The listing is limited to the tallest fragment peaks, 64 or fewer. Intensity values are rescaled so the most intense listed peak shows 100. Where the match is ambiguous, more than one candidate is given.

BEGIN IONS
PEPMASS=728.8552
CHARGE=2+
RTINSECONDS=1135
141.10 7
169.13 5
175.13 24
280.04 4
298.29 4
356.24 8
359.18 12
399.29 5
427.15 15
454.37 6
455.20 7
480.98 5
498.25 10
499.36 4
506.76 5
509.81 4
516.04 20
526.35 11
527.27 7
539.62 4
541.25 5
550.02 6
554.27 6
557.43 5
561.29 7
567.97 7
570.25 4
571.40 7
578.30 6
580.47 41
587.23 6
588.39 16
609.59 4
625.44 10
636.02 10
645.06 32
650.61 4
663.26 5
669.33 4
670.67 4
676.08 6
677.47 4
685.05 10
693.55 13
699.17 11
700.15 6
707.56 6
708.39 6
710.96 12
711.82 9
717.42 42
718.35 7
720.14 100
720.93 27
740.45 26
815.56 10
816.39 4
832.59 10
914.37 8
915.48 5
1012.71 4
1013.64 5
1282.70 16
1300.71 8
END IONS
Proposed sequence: APEEVVDEQRER
Posterior probability: 0.99
Formula: C59H97N19O24
Theoretical neutral mass: 1455.6954 Da
Mass error: +0.3 ppm
Organism: Methylorubrum extorquens
Precursor neutral mass: 1455.696 Da
Order not shown by the fragments: Q9-E11
Fragment ions:
ion	m/z
a2	141.10
b2	169.13
y1	175.13
b3	298.29
a4	399.29
b4	427.15
a5	498.25
y8^2	516.04
b5	526.35
y9^2	580.47
y4	588.39
b6	625.44
y10-H2O^2	636.02
y10^2	645.06
y11^2	693.55
y5	717.42
y5+i	718.35
parent-H2O^2	720.14
b7	740.45
y6	832.59
y8-H2O	1012.71
y8-NH3	1013.64
b11	1282.70

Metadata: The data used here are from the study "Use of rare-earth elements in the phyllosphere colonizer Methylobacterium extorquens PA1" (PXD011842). The sample material stems from Methylorubrum extorquens PA1. Sample conditions: strain: PA1; material: bacterial cells. The proteins had been digested by trypsin. Recorded with HCD fragmentation (instrument: Orbitrap Fusion). Fragment tolerance: 0.5 m/z.